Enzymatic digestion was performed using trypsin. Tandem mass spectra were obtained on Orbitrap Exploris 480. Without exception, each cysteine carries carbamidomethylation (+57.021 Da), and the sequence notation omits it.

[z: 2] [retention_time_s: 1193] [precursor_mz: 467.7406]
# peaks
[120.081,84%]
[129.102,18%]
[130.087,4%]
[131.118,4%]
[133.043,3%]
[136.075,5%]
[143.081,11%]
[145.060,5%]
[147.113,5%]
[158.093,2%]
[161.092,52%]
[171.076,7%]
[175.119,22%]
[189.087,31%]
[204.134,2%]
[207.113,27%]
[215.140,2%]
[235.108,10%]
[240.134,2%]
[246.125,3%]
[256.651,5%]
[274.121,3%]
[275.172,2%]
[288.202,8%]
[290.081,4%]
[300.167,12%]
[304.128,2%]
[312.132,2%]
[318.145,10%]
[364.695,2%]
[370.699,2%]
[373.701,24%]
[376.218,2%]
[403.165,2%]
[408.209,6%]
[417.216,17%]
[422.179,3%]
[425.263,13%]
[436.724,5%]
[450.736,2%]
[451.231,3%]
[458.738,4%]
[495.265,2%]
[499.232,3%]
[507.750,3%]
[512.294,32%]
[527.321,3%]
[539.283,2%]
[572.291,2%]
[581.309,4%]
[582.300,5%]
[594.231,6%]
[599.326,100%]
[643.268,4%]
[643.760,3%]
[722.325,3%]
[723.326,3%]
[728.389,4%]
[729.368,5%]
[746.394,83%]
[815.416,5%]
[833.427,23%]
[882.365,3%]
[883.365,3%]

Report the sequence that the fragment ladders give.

Precursor record: m/z 467.7406 | charge 2+ | neutral mass 933.467 Da.

Reading the y ions from the C-terminus, with water plus a proton (19.018) as the start:
y1 175.119: +156.101 = R
y2 288.202: +113.083 = L/I
y3 425.263: +137.061 = H
y4 512.294: +87.031 = S
y5 599.326: +87.032 = S
y6 746.394: +147.068 = F
y7 833.427: +87.033 = S
From the last y ion to the whole peptide (MH+): 101.05 = T

Peptide matched to the spectrum: TSFSSHIR, computed mass 933.467 Da. These steps cannot tell L from I.

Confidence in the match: 0.99
Labelled peaks:
ion	m/z
y1 +R	175.119
y2 +I	288.202
y3 +H	425.263
y4 +S	512.294
y4^2	256.651
y5 +S	599.326
y5^2	300.167
y6 +F	746.394
y6^2	373.701
y7 +S	833.427
y7^2	417.216
b2 +TS	189.087
y1-17	158.093
y4-17	495.265
y5-18	581.309
y5-17	582.300
y6-18	728.389
y6-17	729.368
y6-18^2	364.695
y7-18	815.416
y7-18^2	408.209
b2-18	171.076
b3-18	318.145
a2	161.092
parent-18^2	458.738
int(SF-28)	207.113
int(SF)	235.108
int(SSH)	312.132
F immonium	120.081
Apparently also in the isolation window: LCELCKGDCSR/3 at m/z 466.54, with b2 274.121, b3 403.165, y3 422.179, y5 594.231, y6 722.325